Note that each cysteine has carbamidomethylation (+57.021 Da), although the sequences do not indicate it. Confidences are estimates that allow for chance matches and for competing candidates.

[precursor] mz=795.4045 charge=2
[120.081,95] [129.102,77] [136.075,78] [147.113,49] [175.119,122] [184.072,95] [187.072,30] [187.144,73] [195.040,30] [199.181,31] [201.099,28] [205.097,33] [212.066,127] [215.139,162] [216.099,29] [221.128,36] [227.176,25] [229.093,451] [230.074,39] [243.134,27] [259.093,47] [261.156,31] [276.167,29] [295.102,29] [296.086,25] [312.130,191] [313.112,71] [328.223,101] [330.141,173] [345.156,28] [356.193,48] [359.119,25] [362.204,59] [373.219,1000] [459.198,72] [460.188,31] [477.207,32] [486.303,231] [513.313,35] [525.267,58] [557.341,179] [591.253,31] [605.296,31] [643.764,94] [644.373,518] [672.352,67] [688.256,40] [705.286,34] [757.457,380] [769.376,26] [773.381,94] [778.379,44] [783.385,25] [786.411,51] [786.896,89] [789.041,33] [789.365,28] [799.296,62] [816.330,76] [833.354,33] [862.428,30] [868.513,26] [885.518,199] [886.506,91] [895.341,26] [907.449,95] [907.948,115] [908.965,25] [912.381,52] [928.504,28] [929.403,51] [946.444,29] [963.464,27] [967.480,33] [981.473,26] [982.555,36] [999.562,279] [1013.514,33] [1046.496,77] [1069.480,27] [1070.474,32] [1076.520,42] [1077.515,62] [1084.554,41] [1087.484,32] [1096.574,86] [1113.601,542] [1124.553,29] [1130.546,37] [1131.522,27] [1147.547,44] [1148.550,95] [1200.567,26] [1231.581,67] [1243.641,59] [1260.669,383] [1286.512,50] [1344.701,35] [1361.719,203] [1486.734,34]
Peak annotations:
175.119,y1 +R
276.167,y2 +T
373.219,y3 +P
486.303,y4 +L
557.341,y5 +A
644.373,y6 +S
757.457,y7 +L
885.518,y8 +Q
999.562,y9 +N
1113.601,y10 +N
1260.669,y11 +F
1361.719,y12 +T
229.093,b2 +NN
330.141,b3 +T
477.207,b4 +F
591.253,b5 +N
833.354,b7 +NQ
946.444,b8 +L
356.193,y3-NH3
1096.574,y10-NH3
1243.641,y11-NH3
1344.701,y12-NH3
672.352,y12-H2O(2+)
212.066,b2-NH3
312.130,b3-H2O
313.112,b3-NH3
459.198,b4-H2O
460.188,b4-NH3
816.330,b7-NH3
929.403,b8-NH3
1087.484,b10-NH3
1200.567,b11-NH3
201.099,a2
786.896,prec-NH3(2+)
216.099,NT internal
120.081,immonium F
Best hit: NNTFNNQLSALPTR [0.99]
Modifications: none; Elemental formula: C67H108N22O23; Monoisotopic mass: 1588.7958 Da; Precursor mass error: -0.8 ppm; Bond coverage: 12 of 13; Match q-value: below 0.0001; Measured neutral mass: 1588.794 Da
Apparently also in the isolation window: DGGEGQCLTFYTNK (2+), giving y1 147.113, y2 261.156, b4 359.119, y3 362.204, y4 525.267, y6 773.381, y8 1046.496, y10 1231.581

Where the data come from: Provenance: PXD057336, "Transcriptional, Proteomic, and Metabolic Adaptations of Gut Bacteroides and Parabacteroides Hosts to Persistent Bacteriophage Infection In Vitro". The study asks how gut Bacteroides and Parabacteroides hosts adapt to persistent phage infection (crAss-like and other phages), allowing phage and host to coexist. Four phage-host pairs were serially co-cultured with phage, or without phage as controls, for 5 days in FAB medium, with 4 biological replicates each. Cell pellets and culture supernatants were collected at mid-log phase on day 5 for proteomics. Proteins were digested with trypsin. Mass spectrometer Orbitrap Exploris 480, fragmentation HCD.